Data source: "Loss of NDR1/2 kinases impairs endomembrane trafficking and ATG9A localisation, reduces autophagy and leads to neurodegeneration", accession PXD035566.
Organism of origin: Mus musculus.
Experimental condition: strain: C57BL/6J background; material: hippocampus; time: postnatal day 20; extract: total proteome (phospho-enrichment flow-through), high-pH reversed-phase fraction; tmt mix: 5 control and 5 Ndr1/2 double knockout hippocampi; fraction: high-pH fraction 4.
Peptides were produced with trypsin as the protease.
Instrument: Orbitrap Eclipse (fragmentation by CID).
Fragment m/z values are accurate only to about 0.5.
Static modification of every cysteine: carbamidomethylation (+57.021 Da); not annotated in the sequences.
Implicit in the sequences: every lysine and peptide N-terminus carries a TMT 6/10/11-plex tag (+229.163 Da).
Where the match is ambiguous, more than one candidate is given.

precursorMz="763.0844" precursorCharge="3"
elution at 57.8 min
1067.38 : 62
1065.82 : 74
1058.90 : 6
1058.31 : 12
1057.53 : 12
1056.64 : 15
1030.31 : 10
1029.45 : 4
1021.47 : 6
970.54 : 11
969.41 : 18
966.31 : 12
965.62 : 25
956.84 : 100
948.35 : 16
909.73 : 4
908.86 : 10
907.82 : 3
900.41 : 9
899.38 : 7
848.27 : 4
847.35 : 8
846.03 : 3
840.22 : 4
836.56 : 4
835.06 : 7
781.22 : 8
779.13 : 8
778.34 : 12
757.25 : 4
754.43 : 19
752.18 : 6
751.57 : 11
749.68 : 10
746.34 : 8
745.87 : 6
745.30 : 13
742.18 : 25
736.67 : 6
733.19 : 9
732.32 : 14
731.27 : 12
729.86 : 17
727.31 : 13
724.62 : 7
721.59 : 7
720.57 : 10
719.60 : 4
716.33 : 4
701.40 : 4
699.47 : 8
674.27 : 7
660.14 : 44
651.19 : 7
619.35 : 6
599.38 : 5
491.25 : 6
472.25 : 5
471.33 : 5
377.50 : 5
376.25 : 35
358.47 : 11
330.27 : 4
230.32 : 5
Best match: QIQQLESNNRDLQDK
Confidence: 0.99
Other candidates: none in contention
Elemental formula: C90[13C]8H165N27[15N]2O33
Precursor error: -0.9 ppm
Cleavages seen: 11 of 14
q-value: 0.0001
Residues the ladder does not order: L5-E6, N8-R10
Interpreted peaks: {"y1": 376.25, "y2": 491.25, "y3": 619.35, "y4": 732.32, "y5": 847.35, "y9++": 660.14, "y13++": 908.86, "y14++": 965.62, "b2": 471.33, "b3": 599.38, "b4": 727.31, "b6": 969.41, "b7": 1056.64, "b11++": 778.34, "b12++": 835.06, "b14++": 956.84, "a1": 330.27, "a4": 699.47, "y5 M+1": 848.27, "b6 M+1": 970.54, "b7 M+1": 1057.53}